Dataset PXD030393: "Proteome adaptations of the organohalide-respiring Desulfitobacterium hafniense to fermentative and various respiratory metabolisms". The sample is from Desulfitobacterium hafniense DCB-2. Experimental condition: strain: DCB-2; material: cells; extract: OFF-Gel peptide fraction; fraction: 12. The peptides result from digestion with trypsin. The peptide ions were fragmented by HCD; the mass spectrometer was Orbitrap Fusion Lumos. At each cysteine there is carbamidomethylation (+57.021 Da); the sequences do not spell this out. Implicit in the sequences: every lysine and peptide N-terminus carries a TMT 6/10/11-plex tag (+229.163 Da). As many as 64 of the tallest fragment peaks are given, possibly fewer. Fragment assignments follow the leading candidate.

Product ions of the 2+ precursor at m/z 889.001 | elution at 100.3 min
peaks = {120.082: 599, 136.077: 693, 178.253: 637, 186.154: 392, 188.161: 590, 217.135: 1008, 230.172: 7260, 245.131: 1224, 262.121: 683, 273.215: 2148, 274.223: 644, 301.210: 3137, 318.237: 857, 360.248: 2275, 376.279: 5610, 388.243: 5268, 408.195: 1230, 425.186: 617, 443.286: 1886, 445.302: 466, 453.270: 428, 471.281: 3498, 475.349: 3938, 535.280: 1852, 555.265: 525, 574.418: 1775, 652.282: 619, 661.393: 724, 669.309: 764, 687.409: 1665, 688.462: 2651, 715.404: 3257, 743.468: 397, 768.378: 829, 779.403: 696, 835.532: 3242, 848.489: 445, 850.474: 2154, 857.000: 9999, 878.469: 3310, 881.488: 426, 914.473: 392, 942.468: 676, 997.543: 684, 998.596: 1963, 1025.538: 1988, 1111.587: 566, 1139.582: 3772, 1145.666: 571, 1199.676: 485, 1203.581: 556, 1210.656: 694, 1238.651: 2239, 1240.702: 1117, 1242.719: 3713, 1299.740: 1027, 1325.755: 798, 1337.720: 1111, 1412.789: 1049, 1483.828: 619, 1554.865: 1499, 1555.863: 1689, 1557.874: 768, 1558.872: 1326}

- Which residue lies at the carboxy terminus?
  Lysine (K)

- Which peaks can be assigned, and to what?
  120.08 is imm F, 136.08 is imm Y, 230.17 is intact tag, 273.22 is a1, 301.21 is b1, 360.25 is a2, 376.28 is y1, 388.24 is b2, 408.20 is PFY internal, 425.19 is YFN internal, 471.28 is b3-CH4SO, 475.35 is y2, 535.28 is b3, 555.27 is PFYF internal, 574.42 is y3, 669.31 is PFYFN internal, 688.46 is y4, 715.40 is b5-CH4SO, 768.38 is PFYFNV internal, 779.40 is b5, 835.53 is y5, 857.00 is prec-CH4SO^2, 878.47 is b6-CH4SO, 914.47 is a6, 942.47 is b6, 998.60 is y6, 1025.54 is b7-CH4SO, 1139.58 is b8-CH4SO, 1145.67 is y7, 1203.58 is b8, 1238.65 is b9-CH4SO, 1242.72 is y8, 1325.76 is y9-CH4SO, 1337.72 is b10-CH4SO, 1412.79 is y10-CH4SO

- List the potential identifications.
  ASM(+15.99)PFYFNVVK, probability 99%

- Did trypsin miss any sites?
  There are none.